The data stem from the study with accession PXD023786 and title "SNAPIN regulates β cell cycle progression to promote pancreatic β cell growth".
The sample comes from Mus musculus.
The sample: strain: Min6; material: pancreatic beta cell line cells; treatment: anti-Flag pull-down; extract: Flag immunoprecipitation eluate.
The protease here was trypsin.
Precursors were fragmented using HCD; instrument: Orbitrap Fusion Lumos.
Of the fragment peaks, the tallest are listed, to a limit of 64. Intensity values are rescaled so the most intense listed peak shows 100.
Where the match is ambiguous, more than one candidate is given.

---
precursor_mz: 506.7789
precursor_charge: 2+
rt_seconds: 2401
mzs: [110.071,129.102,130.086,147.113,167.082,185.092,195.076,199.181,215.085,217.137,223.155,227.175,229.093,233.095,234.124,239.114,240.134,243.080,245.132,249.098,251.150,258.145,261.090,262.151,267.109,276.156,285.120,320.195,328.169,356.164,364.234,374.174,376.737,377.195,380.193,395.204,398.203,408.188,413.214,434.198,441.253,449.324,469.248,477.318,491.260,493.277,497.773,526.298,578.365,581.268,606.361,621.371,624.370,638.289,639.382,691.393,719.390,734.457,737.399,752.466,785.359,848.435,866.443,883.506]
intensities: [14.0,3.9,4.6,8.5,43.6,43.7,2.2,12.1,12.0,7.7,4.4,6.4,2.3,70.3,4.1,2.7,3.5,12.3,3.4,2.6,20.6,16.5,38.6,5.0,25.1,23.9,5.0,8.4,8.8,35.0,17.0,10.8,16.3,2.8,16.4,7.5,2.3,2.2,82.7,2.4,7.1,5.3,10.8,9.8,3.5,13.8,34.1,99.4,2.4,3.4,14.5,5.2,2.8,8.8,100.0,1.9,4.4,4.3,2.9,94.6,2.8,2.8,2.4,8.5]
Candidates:
1) EMLLLHEK: 99%
Chemical formula: C45H77N11O13S | Precursor mass error: +0.9 ppm | Explained intensity: 82% | Bond coverage: 7 of 7 | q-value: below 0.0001 | Protein match: Biogenesis of lysosome-related organelles complex 1 subunit 6 (Bloc1s6, Q9R0C0) | Order not fixed by the main ion series: none
Fragment ions:
110.07 → imm H
129.10 → y1-H2O
130.09 → y1-NH3
147.11 → y1
199.18 → int. LL-CO
217.14 → int. ML-CO
223.16 → int. LH-CO
227.18 → int. LL
233.10 → a2
239.11 → int. HE-CO
243.08 → b2-H2O
245.13 → int. ML
249.10 → int. HE-H2O
251.15 → int. LH
258.15 → y2-H2O
261.09 → b2
267.11 → int. HE
276.16 → y2
320.20 → y5^2
356.16 → b3-H2O
364.23 → int. LLH
374.17 → b3
376.74 → y6^2
380.19 → int. LHE
395.20 → y3-H2O
413.21 → y3
469.25 → b4-H2O
477.32 → int. LLLH
493.28 → int. LLHE
497.77 → precursor-H2O^2
526.30 → y4
621.37 → y5-H2O
639.38 → y5
719.39 → b6-H2O
734.46 → y6-H2O
737.40 → b6
752.47 → y6
848.44 → b7-H2O
866.44 → b7
883.51 → y7
Further peaks fit a co-eluting peptide: GGNFGFGDSR (2+), giving b3 229.09, y2 262.15, y4 434.20, y5 581.27, y6 638.29, y7 785.36